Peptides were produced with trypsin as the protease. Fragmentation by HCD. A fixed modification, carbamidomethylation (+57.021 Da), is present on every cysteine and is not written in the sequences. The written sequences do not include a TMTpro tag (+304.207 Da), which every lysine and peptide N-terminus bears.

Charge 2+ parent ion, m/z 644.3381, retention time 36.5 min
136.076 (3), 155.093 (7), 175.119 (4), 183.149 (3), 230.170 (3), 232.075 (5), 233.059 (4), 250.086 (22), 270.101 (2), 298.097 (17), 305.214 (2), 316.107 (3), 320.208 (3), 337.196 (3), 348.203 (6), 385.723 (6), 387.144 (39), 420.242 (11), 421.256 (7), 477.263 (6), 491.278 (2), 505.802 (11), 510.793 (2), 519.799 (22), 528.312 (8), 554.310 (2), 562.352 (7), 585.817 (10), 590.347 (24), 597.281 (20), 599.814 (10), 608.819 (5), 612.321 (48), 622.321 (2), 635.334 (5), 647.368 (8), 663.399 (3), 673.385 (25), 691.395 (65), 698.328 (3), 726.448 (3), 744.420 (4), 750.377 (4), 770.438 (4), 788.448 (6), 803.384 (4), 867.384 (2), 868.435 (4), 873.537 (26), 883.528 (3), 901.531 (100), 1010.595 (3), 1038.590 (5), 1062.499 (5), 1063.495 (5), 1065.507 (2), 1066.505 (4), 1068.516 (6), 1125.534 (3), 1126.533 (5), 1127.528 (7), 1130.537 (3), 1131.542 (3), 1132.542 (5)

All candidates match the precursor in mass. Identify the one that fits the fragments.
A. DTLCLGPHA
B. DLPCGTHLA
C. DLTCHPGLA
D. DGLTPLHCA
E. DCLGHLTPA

D, namely DGLTPLHCA. Counting the matched b and y ions gives 3 for A, 3 for B, 3 for C, 14 for D and 4 for E.

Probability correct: 0.99
Peak assignments: y2-H2O (232.075) | y2 (250.086) | int. HC-CO (270.101) | int. HC (298.097) | whole tag (305.214) | int. PLH (348.203) | y3 (387.144) | b1 (420.242) | b2 (477.263) | b7-H2O++ (510.793) | b7++ (519.799) | a3 (562.352) | b3 (590.347) | y5 (597.281) | b8++ (599.814) | p-H2O++ (635.334) | a4 (663.399) | b4-H2O (673.385) | b4 (691.395) | y6 (698.328) | b5-H2O (770.438) | b5 (788.448) | y8 (868.435) | a6 (873.537) | b6-H2O (883.528) | b6 (901.531) | a7 (1010.595) | b7 (1038.590)